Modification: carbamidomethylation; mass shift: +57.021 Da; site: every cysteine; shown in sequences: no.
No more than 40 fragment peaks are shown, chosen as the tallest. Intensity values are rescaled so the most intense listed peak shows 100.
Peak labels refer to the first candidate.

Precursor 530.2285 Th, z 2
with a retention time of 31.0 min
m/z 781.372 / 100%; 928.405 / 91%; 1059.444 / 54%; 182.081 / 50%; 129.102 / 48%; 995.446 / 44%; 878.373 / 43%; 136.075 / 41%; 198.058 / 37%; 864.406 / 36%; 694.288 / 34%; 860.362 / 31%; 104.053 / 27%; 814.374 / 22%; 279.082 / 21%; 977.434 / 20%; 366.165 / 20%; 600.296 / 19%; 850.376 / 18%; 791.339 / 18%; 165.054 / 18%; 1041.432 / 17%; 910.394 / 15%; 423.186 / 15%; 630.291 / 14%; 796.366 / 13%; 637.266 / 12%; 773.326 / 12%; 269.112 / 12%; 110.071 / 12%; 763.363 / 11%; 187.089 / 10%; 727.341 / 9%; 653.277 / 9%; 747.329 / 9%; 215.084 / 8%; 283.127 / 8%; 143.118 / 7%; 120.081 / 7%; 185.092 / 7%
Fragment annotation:
m/z 182.081: y1
m/z 269.112: y2
m/z 366.165: y3
m/z 423.186: y4
m/z 653.277: y6
m/z 781.372: y7
m/z 928.405: y8
m/z 279.082: b2
m/z 637.266: b5
m/z 694.288: b6
m/z 791.339: b7
m/z 878.373: b8
m/z 763.363: y7-18
m/z 864.406: y8-64
m/z 910.394: y8-18
m/z 215.084: b2-64
m/z 630.291: b6-64
m/z 727.341: b7-64
m/z 773.326: b7-18
m/z 814.374: b8-64
m/z 860.362: b8-18
m/z 850.376: a8
m/z 1059.444: prec
m/z 185.092: int(PS)
m/z 104.053: imm(M)
m/z 136.075: imm(Y)
First choice: MM(ox)KTEGPSY
Conf.: moderate
Other contenders: M(ox)MKTEGPSY [very low]
The doubt is over which residue is modified.
Observed mass: 1058.442 Da

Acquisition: Recorded for this sample: organism: Homo sapiens infected with Mycobacterium bovis BCG; strain: THP-1; material: macrophage-like cells (PMA-differentiated); treatment: infection with BCG-GFP; extract: HLA class I-bound peptides (W6/32 immunoprecipitation); fraction: pooled even HPLC fractions. Data were acquired on peptides that had not been treated with a protease. Instrument | Orbitrap Fusion Lumos.